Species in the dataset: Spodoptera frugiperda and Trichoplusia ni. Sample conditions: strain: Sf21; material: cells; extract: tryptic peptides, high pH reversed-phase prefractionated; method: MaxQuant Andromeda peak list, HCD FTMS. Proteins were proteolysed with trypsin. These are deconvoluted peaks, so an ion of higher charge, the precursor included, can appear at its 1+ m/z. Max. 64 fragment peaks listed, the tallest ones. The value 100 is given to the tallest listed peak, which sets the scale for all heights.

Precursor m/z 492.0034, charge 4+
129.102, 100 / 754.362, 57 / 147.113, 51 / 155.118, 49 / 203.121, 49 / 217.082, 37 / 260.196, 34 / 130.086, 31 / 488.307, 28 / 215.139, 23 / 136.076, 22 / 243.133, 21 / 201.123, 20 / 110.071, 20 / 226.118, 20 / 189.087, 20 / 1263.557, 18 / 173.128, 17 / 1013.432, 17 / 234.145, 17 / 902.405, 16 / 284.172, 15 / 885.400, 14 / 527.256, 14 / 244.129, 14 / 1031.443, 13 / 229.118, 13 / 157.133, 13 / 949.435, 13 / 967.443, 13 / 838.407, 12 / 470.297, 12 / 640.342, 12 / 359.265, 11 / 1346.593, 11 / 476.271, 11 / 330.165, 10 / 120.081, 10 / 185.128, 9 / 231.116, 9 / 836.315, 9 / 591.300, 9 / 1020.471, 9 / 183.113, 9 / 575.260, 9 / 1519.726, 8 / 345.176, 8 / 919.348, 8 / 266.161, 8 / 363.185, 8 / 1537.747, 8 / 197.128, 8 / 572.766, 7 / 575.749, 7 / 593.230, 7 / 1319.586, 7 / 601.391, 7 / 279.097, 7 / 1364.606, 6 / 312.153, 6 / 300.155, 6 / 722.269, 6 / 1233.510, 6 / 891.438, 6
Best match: IADKPDNHEENTLEVLK (confident)
Modified residues: none; Calculated monoisotopic mass: 1963.9851 Da; Error: -0.3 ppm; Share of listed intensity explained: 39%; From protein: CCA tRNA nucleotidyltransferase 1, mitochondrial isoform X1 (LOC118275907, A0A9R0DE66); Measured neutral mass: 1963.984 Da
Fragment annotation:
129.102, 100 <y1-H2O> / 754.362, 57 <?> / 147.113, 51 <y1> / 155.118, 49 <?> / 203.121, 49 <?> / 217.082, 37 <?> / 260.196, 34 <y2> / 130.086, 31 <y1-NH3> / 488.307, 28 <y4> / 215.139, 23 <?> / 136.076, 22 <?> / 243.133, 21 <?> / 201.123, 20 <?> / 110.071, 20 <immonium H> / 226.118, 20 <?> / 189.087, 20 <?> / 1263.557, 18 <b11> / 173.128, 17 <?> / 1013.432, 17 <?> / 234.145, 17 <?> / 902.405, 16 <?> / 284.172, 15 <?> / 885.400, 14 <?> / 527.256, 14 <?> / 244.129, 14 <?> / 1031.443, 13 <?> / 229.118, 13 <?> / 157.133, 13 <a2> / 949.435, 13 <?> / 967.443, 13 <?> / 838.407, 12 <?> / 470.297, 12 <y4-H2O> / 640.342, 12 <?> / 359.265, 11 <y3> / 1346.593, 11 <b12-H2O> / 476.271, 11 <?> / 330.165, 10 <?> / 120.081, 10 <?> / 185.128, 9 <b2> / 231.116, 9 <?> / 836.315, 9 <?> / 591.300, 9 <?> / 1020.471, 9 <b9> / 183.113, 9 <?> / 575.260, 9 <b10²⁺> / 1519.726, 8 <y13-H2O> / 345.176, 8 <?> / 919.348, 8 <?> / 266.161, 8 <?> / 363.185, 8 <?> / 1537.747, 8 <y13> / 197.128, 8 <?> / 572.766, 7 <?> / 575.749, 7 <?> / 593.230, 7 <internal PDNHE> / 1319.586, 7 <?> / 601.391, 7 <y5> / 279.097, 7 <?> / 1364.606, 6 <b12> / 312.153, 6 <b6-NH3²⁺> / 300.155, 6 <b3> / 722.269, 6 <internal PDNHEE> / 1233.510, 6 <?> / 891.438, 6 <b8>